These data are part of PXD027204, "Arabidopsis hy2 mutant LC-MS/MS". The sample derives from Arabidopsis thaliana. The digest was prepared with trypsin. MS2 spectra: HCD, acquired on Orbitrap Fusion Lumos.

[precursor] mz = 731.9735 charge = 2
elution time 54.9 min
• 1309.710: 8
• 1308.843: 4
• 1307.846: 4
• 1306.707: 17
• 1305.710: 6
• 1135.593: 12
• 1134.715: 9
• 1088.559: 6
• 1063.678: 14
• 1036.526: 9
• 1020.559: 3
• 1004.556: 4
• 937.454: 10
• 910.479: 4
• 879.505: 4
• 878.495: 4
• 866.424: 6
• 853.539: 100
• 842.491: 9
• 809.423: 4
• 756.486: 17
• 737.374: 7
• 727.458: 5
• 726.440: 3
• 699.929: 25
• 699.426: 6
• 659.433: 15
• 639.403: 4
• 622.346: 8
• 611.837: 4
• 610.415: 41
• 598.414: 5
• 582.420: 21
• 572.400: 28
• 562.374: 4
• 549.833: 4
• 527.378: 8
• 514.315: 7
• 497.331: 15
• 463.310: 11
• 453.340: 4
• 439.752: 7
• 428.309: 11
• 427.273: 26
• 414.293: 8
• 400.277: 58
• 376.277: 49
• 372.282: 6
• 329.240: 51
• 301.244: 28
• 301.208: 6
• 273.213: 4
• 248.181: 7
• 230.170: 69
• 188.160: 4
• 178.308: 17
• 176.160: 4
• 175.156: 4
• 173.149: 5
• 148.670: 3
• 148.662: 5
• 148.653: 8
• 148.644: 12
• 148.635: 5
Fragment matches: y1 +K[+229.1629] 376.277; y3 +PV 572.400; y4 +S 659.433; y5 +P 756.486; y6 +P 853.539; y6 2+ 427.273; y8 +PI 1063.678; y9 +A 1134.715; b1 +[+229.1629]-V 329.240; b2 +A 400.277; b3 +P 497.331; b4 +I 610.415; a1 301.244; a2 372.282; a4 582.420; cleaved tag 230.170
Suggested sequence: [+229.1629]-VAPIPPSPVK[+229.1629]
How sure: confident, 99%
PTMs: a TMT 6/10/11-plex tag on the N-terminus and a TMT 6/10/11-plex tag on K10; Error: -0.0 ppm; Share of listed intensity explained: 63%; Cleavages seen: 8 of 9; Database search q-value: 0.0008; Order taken from the database: P8-V9